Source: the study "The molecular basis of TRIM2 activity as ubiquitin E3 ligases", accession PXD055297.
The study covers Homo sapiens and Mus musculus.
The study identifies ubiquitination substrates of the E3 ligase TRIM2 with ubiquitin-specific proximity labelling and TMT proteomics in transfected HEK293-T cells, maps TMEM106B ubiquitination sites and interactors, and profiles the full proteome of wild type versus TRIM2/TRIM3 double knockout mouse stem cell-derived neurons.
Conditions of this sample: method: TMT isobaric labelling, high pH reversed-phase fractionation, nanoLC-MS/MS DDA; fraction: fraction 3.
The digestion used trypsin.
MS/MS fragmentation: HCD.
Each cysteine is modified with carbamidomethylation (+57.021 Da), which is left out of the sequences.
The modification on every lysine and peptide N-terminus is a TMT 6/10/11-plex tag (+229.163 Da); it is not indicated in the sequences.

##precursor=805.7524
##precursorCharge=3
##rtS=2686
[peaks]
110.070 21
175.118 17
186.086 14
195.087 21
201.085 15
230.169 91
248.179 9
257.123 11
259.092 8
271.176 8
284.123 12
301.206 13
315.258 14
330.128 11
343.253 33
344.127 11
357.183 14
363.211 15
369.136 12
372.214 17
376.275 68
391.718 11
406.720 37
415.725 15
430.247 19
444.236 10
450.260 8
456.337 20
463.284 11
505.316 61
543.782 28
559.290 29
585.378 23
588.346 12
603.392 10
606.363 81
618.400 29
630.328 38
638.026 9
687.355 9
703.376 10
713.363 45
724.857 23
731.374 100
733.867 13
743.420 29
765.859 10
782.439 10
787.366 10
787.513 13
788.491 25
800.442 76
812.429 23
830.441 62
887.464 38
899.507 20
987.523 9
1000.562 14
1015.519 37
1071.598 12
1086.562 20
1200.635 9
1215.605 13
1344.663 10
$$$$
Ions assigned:
376.275  y1 +K
505.316  y2 +E
606.363  y3 +T
743.420  y4 +H
372.214  y4^2
800.442  y5 +G
899.507  y6 +V
450.260  y6^2
1000.562  y7 +T
1071.598  y8 +A
1200.635  y9 +E
301.206  b1 +A
430.247  b2 +E
559.290  b3 +E
630.328  b4 +A
731.374  b5 +T
830.441  b6 +V
887.464  b7 +G
1015.519  b8 +Q
1086.562  b9 +A
1215.605  b10 +E
363.211  y4-H2O^2
782.439  y5-H2O
391.718  y5-H2O^2
713.363  b5-H2O
812.429  b6-H2O
703.376  a5
987.523  a8
186.086  internal GQ
195.087  internal GH
201.085  internal EA
257.123  internal GQA
259.092  internal EE
330.128  internal EEA
110.070  imm. H
230.169  intact tag
Top hit: AEEATVGQAEEATVGHTEK
Match probability: 99%
Modified residues: only the fixed ones
Monoisotopic mass: 2414.2331 Da
Mass error: +0.9 ppm
Intensity explained: 71%
Cleavages seen: 18 of 18
From protein: A-kinase anchor protein 5 (Akap5, D3YVF0)
Organism: Mus musculus